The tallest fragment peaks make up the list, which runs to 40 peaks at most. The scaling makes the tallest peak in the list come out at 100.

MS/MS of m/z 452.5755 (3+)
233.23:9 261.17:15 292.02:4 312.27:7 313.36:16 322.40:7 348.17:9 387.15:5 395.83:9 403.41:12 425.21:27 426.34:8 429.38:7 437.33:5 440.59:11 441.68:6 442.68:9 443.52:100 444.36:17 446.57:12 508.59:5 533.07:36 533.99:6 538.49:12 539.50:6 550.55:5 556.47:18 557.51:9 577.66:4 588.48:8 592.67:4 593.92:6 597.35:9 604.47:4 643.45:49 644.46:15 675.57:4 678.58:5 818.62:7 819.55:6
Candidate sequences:
1. YKTDFYILHR [98%]
Molecular formula: C65H94N16O16
Monoisotopic mass: 1354.7034 Da
Error: +1.0 ppm
Backbone bonds with an ion: 3 of 9
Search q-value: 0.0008
Fragment annotation: [(312.27, "y2"), (425.21, "y3 or y6^2+"), (533.07, "y8^2+"), (538.49, "y4"), (539.50, "y4 isotope"), (818.62, "b6")]

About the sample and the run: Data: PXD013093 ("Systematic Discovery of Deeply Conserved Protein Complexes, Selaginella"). Derived from Selaginella moellendorffii. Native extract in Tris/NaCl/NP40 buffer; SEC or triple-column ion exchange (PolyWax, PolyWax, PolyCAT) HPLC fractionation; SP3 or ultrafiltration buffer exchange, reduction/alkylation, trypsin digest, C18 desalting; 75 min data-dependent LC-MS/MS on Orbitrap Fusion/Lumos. Conditions of this sample: run type: fraction series; material: green tissue; extract: native protein extract, size exclusion chromatography; fraction: SEC fraction 23. The digest was prepared with trypsin. Instrument used: Orbitrap Fusion Lumos. The fragment scans are low resolution (about ±0.5 m/z).